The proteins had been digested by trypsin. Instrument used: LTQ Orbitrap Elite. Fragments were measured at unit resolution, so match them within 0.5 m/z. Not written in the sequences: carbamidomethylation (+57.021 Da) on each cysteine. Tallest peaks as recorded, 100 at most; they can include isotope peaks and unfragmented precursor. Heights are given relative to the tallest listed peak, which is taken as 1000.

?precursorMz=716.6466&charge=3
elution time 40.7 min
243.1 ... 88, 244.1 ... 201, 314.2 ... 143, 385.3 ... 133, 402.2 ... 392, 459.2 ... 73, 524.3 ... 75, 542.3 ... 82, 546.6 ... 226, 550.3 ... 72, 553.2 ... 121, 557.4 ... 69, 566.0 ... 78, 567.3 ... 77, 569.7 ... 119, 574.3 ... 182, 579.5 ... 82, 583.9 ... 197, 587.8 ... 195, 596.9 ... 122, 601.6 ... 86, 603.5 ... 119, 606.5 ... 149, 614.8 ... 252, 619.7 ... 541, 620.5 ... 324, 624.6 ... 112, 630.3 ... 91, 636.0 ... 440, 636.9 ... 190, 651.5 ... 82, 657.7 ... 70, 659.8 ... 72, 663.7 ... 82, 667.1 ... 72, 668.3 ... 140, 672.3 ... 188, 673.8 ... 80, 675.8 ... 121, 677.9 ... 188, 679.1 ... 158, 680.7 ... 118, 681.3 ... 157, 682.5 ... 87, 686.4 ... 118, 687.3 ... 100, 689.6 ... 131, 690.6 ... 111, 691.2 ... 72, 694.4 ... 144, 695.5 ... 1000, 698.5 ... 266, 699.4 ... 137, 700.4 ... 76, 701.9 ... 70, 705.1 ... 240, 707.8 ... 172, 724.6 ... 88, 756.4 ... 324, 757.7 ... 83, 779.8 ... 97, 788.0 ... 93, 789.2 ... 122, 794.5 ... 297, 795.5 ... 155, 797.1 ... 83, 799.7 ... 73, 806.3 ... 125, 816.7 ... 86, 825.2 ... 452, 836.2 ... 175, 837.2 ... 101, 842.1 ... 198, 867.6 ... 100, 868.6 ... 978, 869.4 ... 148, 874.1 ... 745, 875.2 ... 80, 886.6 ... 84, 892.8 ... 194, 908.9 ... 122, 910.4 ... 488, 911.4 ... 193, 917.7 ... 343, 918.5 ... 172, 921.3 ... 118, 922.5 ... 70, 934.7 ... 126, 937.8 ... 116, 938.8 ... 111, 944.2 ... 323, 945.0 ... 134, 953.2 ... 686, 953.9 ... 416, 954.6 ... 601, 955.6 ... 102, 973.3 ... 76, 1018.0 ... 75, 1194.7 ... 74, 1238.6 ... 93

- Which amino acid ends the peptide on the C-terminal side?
  K, that is, lysine.

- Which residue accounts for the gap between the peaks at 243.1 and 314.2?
  The residue matching the gap of 71.1 is alanine (A), residue mass 71.0.

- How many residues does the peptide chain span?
  It contains 20 residues.

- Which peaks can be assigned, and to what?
  m/z 243.1: b2+
m/z 244.1: y2+
m/z 314.2: b3+
m/z 402.2: y4+
m/z 546.6: y10++
m/z 550.3: y15+++
m/z 557.4: y6-NH3+
m/z 574.3: y6+
m/z 619.7: y11++
m/z 636.0: y18+++ or b18+++
m/z 756.4: y14++
m/z 788.0: b14++
m/z 794.5: y8+
m/z 825.2: y15++
m/z 868.6: y16++
m/z 874.1: b16++
m/z 910.4: b9+
m/z 911.4: b9+ isotope
m/z 917.7: y17++ or b17++
m/z 953.9: y18++
m/z 954.6: y9+
m/z 955.6: y9+ isotope
m/z 1018.0: y19++
m/z 1194.7: b11+
m/z 1238.6: y11+

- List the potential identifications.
  #1 LEAVSHASDM[Oxidation]HCGYGDSAPK, 98%

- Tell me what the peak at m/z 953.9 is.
  The ion at m/z 953.9 is y18++, corresponding to the last 18 residues (AVSHASDMHCGYGDSAPK), charge 2+.

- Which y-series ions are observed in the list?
  y2, y4, y6, y8, y9, y10, y11, y14, y15, y16, y18 and y19.

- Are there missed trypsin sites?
  Zero.

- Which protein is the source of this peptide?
  Adenylyl cyclase-associated protein (CAP1, A0A8C0YXX5), residues 18 to 37; the same sequence is also encoded elsewhere (other genes: 1).